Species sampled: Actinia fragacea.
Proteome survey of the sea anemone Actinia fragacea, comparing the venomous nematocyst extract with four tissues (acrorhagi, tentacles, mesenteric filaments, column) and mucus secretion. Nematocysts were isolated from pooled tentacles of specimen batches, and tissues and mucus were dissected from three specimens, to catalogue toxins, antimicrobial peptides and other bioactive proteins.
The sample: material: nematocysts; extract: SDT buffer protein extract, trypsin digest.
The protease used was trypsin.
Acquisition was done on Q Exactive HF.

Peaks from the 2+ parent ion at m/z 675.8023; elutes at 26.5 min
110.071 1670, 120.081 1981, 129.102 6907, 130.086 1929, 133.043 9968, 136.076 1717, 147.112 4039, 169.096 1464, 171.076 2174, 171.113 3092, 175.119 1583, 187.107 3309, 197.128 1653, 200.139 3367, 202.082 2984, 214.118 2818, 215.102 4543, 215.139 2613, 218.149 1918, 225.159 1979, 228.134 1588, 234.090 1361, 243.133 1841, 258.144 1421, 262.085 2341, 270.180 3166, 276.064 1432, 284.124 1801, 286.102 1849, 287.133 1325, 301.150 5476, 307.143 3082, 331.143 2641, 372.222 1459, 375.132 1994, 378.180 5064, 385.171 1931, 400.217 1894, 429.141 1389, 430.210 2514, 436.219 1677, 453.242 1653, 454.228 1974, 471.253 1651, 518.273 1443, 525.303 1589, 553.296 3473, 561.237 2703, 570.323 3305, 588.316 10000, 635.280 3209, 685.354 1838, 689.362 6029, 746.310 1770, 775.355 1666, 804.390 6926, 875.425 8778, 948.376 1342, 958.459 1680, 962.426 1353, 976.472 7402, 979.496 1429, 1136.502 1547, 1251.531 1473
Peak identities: 147.112 y1 +K | 218.149 y2 +A | 378.180 y3 +C[Carbamidomethyl] | 588.316 y5 +PL | 689.362 y6 +T | 804.390 y7 +D | 875.425 y8 +A | 976.472 y9 +T | 1136.502 y10 +C[Carbamidomethyl] | 1251.531 y11 +D | 215.102 b2 +VD | 375.132 b3 +C[Carbamidomethyl] | 129.102 y1-H2O | 130.086 y1-NH3 | 200.139 y2-H2O | 958.459 y9-H2O | 187.107 a2 | 385.171 int ADTP | 133.043 immonium C(cam)
Call: VDC[Carbamidomethyl]TADTPLC[Carbamidomethyl]AK
Confidence in the match: 99%
Modified residues: carbamidomethylation on C3 and carbamidomethylation on C10; Chemical formula: C54H91N15O21S2; Calculated monoisotopic mass: 1349.5955 Da; Bond coverage: 10 of 11; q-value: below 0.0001; Protein: Thioredoxin domain-containing protein 5-like (LOC116300722, A0A6P8IFN5); Position in protein: 80-91; Precursor neutral mass: 1349.590 Da